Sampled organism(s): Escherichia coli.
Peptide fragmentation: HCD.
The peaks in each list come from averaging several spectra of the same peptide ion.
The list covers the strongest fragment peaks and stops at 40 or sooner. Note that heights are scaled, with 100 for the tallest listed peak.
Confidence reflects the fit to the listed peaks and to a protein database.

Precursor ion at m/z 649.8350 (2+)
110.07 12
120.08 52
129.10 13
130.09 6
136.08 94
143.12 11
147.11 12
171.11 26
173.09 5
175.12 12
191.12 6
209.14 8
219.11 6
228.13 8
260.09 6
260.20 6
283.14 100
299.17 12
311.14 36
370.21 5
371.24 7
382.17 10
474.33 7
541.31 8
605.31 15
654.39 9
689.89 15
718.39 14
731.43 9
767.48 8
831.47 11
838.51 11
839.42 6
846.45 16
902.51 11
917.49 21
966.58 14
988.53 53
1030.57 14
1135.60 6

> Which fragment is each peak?
imm F	120.08
y1-H2O	129.10
y1-NH3	130.09
imm Y	136.08
y1	147.11
internal-FA-CO	191.12
internal-FA	219.11
y2	260.20
a2	283.14
b2	311.14
b3	382.17
y4	474.33
y6	731.43
y7	846.45
y8	917.49
y9	988.53
y10	1135.60

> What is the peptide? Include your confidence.
  YFAADEQTLLK [99%]